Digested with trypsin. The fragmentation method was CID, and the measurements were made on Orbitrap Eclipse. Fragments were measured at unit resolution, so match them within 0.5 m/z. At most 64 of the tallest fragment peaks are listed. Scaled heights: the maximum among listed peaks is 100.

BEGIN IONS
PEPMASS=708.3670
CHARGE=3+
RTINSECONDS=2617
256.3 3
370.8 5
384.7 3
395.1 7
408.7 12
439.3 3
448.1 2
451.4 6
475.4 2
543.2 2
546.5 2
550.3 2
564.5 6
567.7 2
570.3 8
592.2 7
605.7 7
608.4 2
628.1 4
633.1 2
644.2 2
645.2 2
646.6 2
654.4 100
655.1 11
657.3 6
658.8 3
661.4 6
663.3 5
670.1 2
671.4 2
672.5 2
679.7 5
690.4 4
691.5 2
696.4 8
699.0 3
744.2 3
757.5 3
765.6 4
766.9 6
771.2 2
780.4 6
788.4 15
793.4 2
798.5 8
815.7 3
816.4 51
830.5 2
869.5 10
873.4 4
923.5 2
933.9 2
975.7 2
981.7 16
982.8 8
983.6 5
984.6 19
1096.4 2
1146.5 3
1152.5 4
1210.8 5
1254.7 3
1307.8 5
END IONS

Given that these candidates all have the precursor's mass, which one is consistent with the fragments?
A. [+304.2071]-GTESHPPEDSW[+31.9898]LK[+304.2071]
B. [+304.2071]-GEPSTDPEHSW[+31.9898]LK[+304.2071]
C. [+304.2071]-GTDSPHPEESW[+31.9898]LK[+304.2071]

Result: A, [+304.2071]-GTESHPPEDSW[+31.9898]LK[+304.2071].

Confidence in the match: strong, 90%
Peaks accounted for: y1 (451.4); y4 (869.5); y5 (984.6); y7 (1210.8); y8 (1307.8); y8^2 (654.4); b5 (816.4); b5^2 (408.7); b8^2 (570.3); b9 (1254.7); b9^2 (628.1); b10^2 (671.4); b11^2 (780.4); y3-NH3 (765.6); b4-H2O (661.4); b5-H2O (798.5); a5 (788.4)